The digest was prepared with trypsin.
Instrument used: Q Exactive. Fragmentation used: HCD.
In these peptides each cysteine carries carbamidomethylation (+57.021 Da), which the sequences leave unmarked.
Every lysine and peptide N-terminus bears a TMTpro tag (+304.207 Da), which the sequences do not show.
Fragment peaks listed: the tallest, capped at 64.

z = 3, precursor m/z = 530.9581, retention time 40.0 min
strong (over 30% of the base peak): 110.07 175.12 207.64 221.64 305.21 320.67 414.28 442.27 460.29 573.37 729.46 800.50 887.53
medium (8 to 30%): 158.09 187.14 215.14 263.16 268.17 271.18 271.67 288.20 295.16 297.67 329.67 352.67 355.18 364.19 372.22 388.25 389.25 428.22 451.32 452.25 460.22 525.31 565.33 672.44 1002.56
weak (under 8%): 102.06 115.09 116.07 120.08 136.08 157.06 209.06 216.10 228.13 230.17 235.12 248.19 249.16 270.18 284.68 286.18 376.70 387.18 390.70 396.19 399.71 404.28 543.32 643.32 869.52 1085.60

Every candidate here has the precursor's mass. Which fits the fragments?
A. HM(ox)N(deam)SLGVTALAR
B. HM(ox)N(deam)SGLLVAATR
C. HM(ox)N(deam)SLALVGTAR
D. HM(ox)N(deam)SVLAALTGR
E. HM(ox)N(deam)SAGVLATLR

Best fit: E
How many b and y ions does each candidate match? 9 for A, 9 for B, 9 for C, 9 for D and 16 for E.

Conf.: very high, 99%
Peak assignments: 110.07 Imm-H | 158.09 y1-NH3 | 175.12 y1 | 187.14 internal-TL-CO | 215.14 internal-TL | 216.10 internal-SAG | 221.64 b1^2+ | 228.13 internal-AGV | 268.17 internal-LAT-H2O | 270.18 internal-GVL | 271.18 y2-NH3 | 286.18 internal-LAT | 288.20 y2 | 295.16 b2^2+ | 305.21 intact tag | 352.67 b3^2+ | 372.22 y3-NH3 | 387.18 b4-H2O^2+ | 389.25 y3 | 396.19 b4^2+ | 414.28 a1 | 442.27 b1 | 460.22 b6^2+ | 460.29 y4 | 525.31 b2-CH4SO | 573.37 y5 | 672.44 y6 | 729.46 y7 | 800.50 y8 | 869.52 y9-H2O | 887.53 y9 | 1002.56 y10 | 1085.60 y11-CH4SO